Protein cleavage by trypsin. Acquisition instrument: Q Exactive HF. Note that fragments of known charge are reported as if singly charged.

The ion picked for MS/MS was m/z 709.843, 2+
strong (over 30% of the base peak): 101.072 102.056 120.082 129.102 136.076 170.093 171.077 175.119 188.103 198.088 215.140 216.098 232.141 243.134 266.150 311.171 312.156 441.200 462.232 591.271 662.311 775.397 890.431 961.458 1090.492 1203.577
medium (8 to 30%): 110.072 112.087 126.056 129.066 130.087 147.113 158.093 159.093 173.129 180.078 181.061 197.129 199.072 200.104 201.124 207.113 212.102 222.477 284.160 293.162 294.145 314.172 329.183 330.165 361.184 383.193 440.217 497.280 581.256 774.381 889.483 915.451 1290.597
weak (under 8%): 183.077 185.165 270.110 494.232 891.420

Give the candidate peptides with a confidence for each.
QSLEAS[Formyl]LAETEGR, 90%

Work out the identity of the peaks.
175.119: y1 +R
232.141: y2 +G
361.184: y3 +E
462.232: y4 +T
591.271: y5 +E
662.311: y6 +A
775.397: y7 +L
890.431: y8 +S[Formyl]
961.458: y9 +A
1090.492: y10 +E
1203.577: y11 +L
216.098: b2 +QS
329.183: b3 +L
158.093: y1-NH3
198.088: b2-H2O
199.072: b2-NH3
311.171: b3-H2O
312.156: b3-NH3
440.217: b4-H2O
441.200: b4-NH3
101.072: a1
188.103: a2
173.129: int. SL-CO
201.124: int. SL
215.140: int. LE-CO
243.134: int. LE
314.172: int. LEA
330.165: int. SLE
102.056: immonium E
112.087: immonium R-NH3